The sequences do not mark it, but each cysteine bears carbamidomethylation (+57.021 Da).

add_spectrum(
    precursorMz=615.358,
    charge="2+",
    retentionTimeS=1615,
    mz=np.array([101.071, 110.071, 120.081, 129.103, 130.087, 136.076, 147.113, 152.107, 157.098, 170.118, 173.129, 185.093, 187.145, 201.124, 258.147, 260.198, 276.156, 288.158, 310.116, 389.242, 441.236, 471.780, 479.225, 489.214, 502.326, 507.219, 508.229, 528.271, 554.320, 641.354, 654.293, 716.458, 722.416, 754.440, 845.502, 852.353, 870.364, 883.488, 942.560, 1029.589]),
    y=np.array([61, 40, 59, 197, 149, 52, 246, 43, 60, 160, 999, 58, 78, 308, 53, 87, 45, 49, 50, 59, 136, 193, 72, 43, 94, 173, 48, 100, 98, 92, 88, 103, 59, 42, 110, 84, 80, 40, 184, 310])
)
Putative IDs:
1. TVSPEK(hib)LLEK (90%)
Mods: hydroxyisobutyrylation on K6 | Calculated monoisotopic mass: 1228.6915 Da | Cleavages seen: 8 of 9 | Order not shown by the fragments: T1-V2
Ion assignments:
129.103  y1-H2O
130.087  y1-NH3
147.113  y1
157.098  int. SP-CO
173.129  a2
185.093  int. SP
201.124  b2
258.147  y2-H2O
276.156  y2
288.158  b3
389.242  y3
441.236  int. PEK(hib)
471.780  y7^2
502.326  y4
528.271  int. SPEK(hib)
554.320  int. PEK(hib)L
716.458  y5
845.502  y6
942.560  y7
1029.589  y8

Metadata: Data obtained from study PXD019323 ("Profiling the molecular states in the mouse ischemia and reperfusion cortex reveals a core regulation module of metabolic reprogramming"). The sample material stems from Mus musculus. Proteolysis was carried out with trypsin. Fragmentation: HCD; instrument: Q Exactive Plus.